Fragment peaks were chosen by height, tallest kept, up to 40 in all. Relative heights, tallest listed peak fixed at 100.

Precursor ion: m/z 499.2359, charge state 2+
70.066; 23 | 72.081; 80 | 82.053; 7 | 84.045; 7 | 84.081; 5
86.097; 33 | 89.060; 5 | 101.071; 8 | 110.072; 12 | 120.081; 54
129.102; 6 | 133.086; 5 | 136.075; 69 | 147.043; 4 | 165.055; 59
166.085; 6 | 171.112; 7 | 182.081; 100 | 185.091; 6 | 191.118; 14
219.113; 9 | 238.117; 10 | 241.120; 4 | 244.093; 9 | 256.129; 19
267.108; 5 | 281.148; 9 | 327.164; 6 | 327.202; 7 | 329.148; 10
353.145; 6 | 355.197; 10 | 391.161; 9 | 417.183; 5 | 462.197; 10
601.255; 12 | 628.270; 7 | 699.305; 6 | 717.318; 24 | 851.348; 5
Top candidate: AFQDPSAVY
Conf.: 98%
PTMs: none | Elemental formula: C46H64N10O15 | Precursor error: +2.0 ppm | Intensity explained: 71% | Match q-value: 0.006 | Taxon: Homo sapiens | Order not fixed by the main ion series: A1-F2, Q3-D4, P5-A7
Peak assignments:
70.066  immonium P
72.081  immonium V
84.045  immonium Q-NH3
101.071  immonium Q
120.081  immonium F
136.075  immonium Y
171.112  int AV
182.081  y1
185.091  int PS
191.118  a2
219.113  b2
238.117  int PSA-H2O
244.093  int QD
256.129  int PSA
281.148  y2
355.197  int PSAV
391.161  int FQD
462.197  b4
628.270  b6-H2O
699.305  b7-H2O
717.318  b7

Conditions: The sample comes from Homo sapiens. Experimental condition: extract: MHC class I immunoprecipitated peptides. The peptides went into the measurement without being digested by a protease. Measurements were performed with orbitrap as the instrument.